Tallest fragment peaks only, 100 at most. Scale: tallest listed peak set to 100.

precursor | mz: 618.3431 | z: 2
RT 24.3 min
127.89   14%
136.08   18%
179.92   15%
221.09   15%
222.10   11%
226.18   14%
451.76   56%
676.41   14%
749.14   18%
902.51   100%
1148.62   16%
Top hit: YGIPEYRLPK
ID confidence: probable, 90%
Precursor mass error: +0.5 ppm
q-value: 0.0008
Organism: Eubacterium maltosivorans
Neutral mass: 1234.672 Da
Residues the ladder does not order: Y1-G2, P4-E5, Y6-K10
Fragment annotation: Y immonium (136.08); b2 (221.09); y7 2+ (451.76); y5 (676.41); y7 (902.51)

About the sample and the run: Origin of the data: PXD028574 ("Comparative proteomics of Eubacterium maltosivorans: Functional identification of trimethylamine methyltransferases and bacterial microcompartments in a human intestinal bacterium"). The sample was taken from Eubacterium maltosivorans. Peptides were generated by digestion with trypsin. Fragment spectra were generated by HCD and measured on Orbitrap Exploris 480.